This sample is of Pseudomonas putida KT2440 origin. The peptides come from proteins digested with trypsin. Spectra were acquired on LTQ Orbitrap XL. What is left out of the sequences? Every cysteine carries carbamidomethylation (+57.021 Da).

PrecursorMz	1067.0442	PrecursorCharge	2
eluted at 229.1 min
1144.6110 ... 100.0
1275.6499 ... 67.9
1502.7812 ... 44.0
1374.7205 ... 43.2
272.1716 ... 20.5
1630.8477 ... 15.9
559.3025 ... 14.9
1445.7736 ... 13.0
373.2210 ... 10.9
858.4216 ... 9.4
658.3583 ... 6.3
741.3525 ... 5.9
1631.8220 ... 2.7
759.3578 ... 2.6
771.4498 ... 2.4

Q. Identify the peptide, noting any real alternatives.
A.
  LSGSGTQGAVMPFELVWTPR - 99%

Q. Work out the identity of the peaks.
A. 272.17 (y2), 373.22 (y3), 559.30 (y4), 658.36 (y5), 771.45 (y6), 1144.61 (y9), 1275.65 (y10), 1374.72 (y11), 1445.77 (y12), 1502.78 (y13), 1630.85 (y14), 759.36 (b9), 858.42 (b10), 741.35 (b9-H2O)

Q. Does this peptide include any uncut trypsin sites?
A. Missed cleavages: none.